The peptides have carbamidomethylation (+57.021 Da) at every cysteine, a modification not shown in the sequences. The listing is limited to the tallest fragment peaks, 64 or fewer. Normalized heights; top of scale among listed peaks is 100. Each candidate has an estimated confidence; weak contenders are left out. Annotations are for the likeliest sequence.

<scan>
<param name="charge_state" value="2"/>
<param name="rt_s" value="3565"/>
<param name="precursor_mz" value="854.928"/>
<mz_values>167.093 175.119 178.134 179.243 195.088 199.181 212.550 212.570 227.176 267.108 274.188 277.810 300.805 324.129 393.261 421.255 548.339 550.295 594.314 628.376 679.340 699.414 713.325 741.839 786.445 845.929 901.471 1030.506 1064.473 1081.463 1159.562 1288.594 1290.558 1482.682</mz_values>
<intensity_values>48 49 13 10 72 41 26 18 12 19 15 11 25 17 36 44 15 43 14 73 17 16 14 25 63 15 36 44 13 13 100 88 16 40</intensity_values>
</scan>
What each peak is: int GH-CO = 167.093, y(1) = 175.119, int GH = 195.088, a(2) = 199.181, b(2) = 227.176, int HE = 267.108, y(2) = 274.188, int GHE = 324.129, a(4) = 393.261, b(4) = 421.255, b(5) = 550.295, y(6) = 628.376, b(6) = 679.340, y(7) = 699.414, y(13) 2+ = 713.325, y(14) 2+ = 741.839, y(8) = 786.445, p-H2O 2+ = 845.929, y(9) = 901.471, y(10) = 1030.506, b(10) = 1081.463, y(11) = 1159.562, y(12) = 1288.594, y(14) = 1482.682
Best hit: LIGHEEEDSAPTGVVR
ID confidence: 0.99
Cleavages seen: 11 of 15
Precursor neutral mass: 1707.841 Da
Stretches of unproven order: P11-V14

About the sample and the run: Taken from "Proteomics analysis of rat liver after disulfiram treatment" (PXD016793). Sample origin: Rattus norvegicus. The sample: strain: Sprague-Dawley; material: liver; treatment: none (standard diet alone); dose: 0 mg/kg body weight; medium: standard diet; time: 12 weeks. Enzyme used for proteolysis: trypsin. The fragmentation method was HCD, and the measurements were made on Q Exactive.